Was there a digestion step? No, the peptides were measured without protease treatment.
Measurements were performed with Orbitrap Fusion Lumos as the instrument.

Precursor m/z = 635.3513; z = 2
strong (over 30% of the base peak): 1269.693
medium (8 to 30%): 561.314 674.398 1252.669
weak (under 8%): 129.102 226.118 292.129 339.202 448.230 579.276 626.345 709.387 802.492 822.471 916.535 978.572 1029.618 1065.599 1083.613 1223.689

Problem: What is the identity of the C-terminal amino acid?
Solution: Tryptophan, i.e. W.

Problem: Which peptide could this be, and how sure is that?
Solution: (pyro)-QELNKILRSW - confident

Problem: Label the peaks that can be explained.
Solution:
m/z 292.129: y2
m/z 448.230: y3
m/z 561.314: y4
m/z 579.276: b5-NH3
m/z 626.345: parent-H2O++
m/z 674.398: y5
m/z 709.387: b6
m/z 802.492: y6
m/z 822.471: b7
m/z 916.535: y7
m/z 978.572: b8
m/z 1029.618: y8
m/z 1065.599: b9
m/z 1269.693: parent

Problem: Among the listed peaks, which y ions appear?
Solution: y2, y3, y4, y5, y6, y7 and y8.

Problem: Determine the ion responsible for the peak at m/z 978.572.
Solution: Identity of m/z 978.572: b8 - the first 8 residues (QELNKILR), charge 1+.

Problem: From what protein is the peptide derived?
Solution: Zinc finger MYM-type protein 2 (ZMYM2, Q9UBW7), residues 1173 to 1182.

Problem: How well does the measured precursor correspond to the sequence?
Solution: Using the theoretical m/z of 635.3511, one obtains an error of +0.3 ppm.